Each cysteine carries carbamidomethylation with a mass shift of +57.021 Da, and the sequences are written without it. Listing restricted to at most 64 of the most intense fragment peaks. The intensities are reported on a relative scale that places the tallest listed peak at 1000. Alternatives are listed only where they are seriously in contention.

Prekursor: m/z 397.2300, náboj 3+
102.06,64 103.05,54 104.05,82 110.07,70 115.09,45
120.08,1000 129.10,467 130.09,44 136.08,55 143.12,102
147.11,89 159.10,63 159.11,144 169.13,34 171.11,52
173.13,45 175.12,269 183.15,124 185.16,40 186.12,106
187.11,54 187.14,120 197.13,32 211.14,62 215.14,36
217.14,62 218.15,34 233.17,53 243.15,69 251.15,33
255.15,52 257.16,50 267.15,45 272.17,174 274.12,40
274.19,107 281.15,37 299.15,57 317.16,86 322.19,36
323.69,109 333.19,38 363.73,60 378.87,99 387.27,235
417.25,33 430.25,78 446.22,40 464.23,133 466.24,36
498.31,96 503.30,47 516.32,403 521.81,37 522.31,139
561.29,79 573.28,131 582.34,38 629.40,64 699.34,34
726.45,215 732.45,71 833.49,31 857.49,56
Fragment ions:
imm(F)	120.08
y4+	516.32
y1+	175.12
y3+	387.27
y6+	726.45
b4+	464.23
PL-CO internal	183.15
y2+	274.19
GK internal	186.12
y4-H2O+	498.31
GKM internal	317.16
imm(M)	104.05
b5+	561.29
imm(E)	102.06
y5+	629.40
PL internal	211.14
y6++	363.73
y7+	857.49
y2-NH3+	257.16
b4-H2O+	446.22
b3+	333.19
y9++	521.81
b5++	281.15
Top candidate: FGKMPLELVR [0.99]
Modifications: none | Calculated monoisotopic mass: 1188.6689 Da | Precursor mass error: -0.6 ppm | Matched intensity: 53% | Bonds covered: 8 of 9 | Species: Homo sapiens | Precursor neutral mass: 1188.668 Da | Order not fixed by the main ion series: G2-K3

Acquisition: Source species: Homo sapiens. Recorded for this sample: strain: K562; material: cytoplasmic fraction; extract: total protein; method: nanoLC-MS/MS Q Exactive Plus, data-dependent. The protease used was trypsin. Fragmentation method: HCD.